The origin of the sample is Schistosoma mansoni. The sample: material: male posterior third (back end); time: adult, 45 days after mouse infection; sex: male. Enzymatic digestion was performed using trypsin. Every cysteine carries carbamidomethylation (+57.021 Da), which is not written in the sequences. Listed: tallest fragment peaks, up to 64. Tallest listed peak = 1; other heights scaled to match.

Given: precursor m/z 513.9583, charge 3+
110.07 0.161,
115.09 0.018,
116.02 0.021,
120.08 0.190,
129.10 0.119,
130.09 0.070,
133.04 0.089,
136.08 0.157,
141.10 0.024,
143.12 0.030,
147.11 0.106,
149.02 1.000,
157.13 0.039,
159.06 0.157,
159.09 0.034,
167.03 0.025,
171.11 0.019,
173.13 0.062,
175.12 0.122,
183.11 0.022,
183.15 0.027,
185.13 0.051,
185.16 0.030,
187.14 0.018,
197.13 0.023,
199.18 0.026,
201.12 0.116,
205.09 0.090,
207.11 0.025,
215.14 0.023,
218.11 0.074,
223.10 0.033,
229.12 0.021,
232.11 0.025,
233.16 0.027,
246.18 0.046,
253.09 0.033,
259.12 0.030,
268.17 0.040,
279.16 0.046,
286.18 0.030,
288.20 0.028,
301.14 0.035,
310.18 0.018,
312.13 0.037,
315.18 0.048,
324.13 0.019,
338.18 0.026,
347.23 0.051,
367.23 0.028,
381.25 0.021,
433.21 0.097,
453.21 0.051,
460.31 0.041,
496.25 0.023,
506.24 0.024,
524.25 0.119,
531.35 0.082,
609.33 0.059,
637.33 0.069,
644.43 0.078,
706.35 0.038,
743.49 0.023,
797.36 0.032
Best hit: SLHDALCVLALTVK [0.99]
Modified residues: only the fixed ones
Calculated monoisotopic mass: 1538.8490 Da
Mass error: +2.6 ppm
Protein: T-complex protein 1 subunit beta (G4VQK1)
Species: Schistosoma mansoni
Neutral mass: 1538.853 Da
Order taken from the database: S1-L2
Assignments:
110.07: Imm-H
129.10: y1-H2O
130.09: y1-NH3
133.04: Imm-C(cam)
147.11: y1
173.13: a2
183.11: b2-H2O
201.12: b2
246.18: y2
268.17: internal ALT-H2O
286.18: internal ALT
324.13: internal HDA
338.18: b3
347.23: y3
453.21: b4
460.31: y4
496.25: b9-H2O(2+)
506.24: b5-H2O
524.25: b5
531.35: y5
637.33: b6
644.43: y6
743.49: y7
797.36: b7